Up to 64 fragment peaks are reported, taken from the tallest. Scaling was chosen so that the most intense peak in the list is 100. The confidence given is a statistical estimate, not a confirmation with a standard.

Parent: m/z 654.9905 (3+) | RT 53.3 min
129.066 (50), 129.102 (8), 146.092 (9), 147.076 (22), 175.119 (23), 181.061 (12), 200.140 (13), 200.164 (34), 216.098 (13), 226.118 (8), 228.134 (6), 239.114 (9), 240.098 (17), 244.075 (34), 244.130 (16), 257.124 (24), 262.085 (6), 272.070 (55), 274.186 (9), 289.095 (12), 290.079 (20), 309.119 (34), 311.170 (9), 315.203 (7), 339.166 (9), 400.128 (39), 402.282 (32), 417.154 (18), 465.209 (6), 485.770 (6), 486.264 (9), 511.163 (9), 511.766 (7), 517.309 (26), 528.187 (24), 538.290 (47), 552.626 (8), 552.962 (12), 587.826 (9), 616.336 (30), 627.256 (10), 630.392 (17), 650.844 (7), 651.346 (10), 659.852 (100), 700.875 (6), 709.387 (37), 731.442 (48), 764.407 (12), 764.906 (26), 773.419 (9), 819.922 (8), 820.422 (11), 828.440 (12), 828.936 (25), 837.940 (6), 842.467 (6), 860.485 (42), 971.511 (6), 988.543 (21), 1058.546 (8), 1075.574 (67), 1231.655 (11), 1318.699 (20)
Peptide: EC[Carbamidomethyl]QQVSGVSQETIDKVR - high, 99%
Chemical formula: C79H135N25O31S
Error: +1.0 ppm
Intensity explained: 74%
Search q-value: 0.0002
Precursor neutral mass: 1961.950 Da
Residues whose order the peaks leave open: E1-C2
Fragment annotation:
129.066 50 ?
129.102 8 ?
146.092 9 ?
147.076 22 ?
175.119 23 y1
181.061 12 ?
200.140 13 int QV-CO
200.164 34 ?
216.098 13 int SQ
226.118 8 ?
228.134 6 int QV
239.114 9 ?
240.098 17 ?
244.075 34 ?
244.130 16 int DK
257.124 24 int QQ
262.085 6 a2
272.070 55 b2-H2O
274.186 9 y2
289.095 12 int C[Carbamidomethyl]Q
290.079 20 b2
309.119 34 ?
311.170 9 ?
315.203 7 ?
339.166 9 ?
400.128 39 b3-H2O
402.282 32 y3
417.154 18 int C[Carbamidomethyl]QQ
465.209 6 ?
485.770 6 y8-H2O 2+
486.264 9 y8-NH3 2+
511.163 9 ?
511.766 7 ?
517.309 26 y4
528.187 24 b4-H2O
538.290 47 y9 2+
552.626 8 ?
552.962 12 ?
587.826 9 y10 2+
616.336 30 y11 2+
627.256 10 b5-H2O
630.392 17 y5
650.844 7 y12-H2O 2+
651.346 10 y12-NH3 2+
659.852 100 y12 2+
700.875 6 y13-NH3 2+
709.387 37 y13 2+
731.442 48 y6
764.407 12 y14-H2O 2+
764.906 26 y14-NH3 2+
773.419 9 y14 2+
819.922 8 ?
820.422 11 ?
828.440 12 y15-H2O 2+
828.936 25 y15-NH3 2+
837.940 6 ?
842.467 6 y7-H2O
860.485 42 y7
971.511 6 y8-NH3
988.543 21 y8
1058.546 8 y9-NH3
1075.574 67 y9
1231.655 11 y11
1318.699 20 y12

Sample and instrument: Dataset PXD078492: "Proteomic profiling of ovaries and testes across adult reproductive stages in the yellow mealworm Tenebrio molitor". The sample comes from Tenebrio molitor. Sample details: material: ovary; time: 1 days post-eclosion. Proteins were proteolysed with trypsin. These are HCD spectra acquired on Q Exactive HF.